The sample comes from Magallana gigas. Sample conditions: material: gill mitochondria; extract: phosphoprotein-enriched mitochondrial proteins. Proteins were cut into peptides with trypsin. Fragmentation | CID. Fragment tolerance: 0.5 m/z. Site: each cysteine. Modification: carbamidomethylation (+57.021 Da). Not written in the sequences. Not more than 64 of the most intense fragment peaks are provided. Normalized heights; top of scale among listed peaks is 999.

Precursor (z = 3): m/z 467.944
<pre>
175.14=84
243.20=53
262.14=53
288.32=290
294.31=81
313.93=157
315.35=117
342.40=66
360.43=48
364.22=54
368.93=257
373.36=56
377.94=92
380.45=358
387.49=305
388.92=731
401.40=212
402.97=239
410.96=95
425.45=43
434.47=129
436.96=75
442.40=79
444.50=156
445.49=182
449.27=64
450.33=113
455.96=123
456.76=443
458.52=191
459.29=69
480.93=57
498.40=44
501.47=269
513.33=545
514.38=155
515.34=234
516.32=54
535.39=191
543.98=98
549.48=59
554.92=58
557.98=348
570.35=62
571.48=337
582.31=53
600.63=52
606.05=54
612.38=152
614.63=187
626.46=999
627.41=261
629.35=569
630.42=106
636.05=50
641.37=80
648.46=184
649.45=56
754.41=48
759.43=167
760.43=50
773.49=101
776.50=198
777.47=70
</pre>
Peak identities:
y1 +R 175.14
y2 +L 288.32
y3 +L 401.40
y4 +N 515.34
y5 +N 629.35
y6 +F 776.50
y6^2 388.92
y7^2 +I 445.49
y8^2 +A 480.93
b4 442.40
b5 +A 513.33
b6 +I 626.46
b6^2 313.93
b7 +F 773.49
b7^2 387.49
b8^2 +N 444.50
b9^2 +N 501.47
b10^2 +L 557.98
b11^2 +L 614.63
y4-NH3 498.40
y5-NH3 612.38
y6-NH3 759.43
y5^2 or a3 315.35
b5 iso1 514.38
y4 iso1 516.32
b6 iso1 627.41
y5 iso1 630.42
y6-NH3 iso1 760.43
y6 iso1 777.47
Suggested sequence: KDVVAIFNNLLR 99%
Theoretical neutral mass: 1400.8140 Da
Explained intensity: 63%
Bond coverage: 8 of 11
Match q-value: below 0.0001
Order not fixed by the main ion series: K1-V4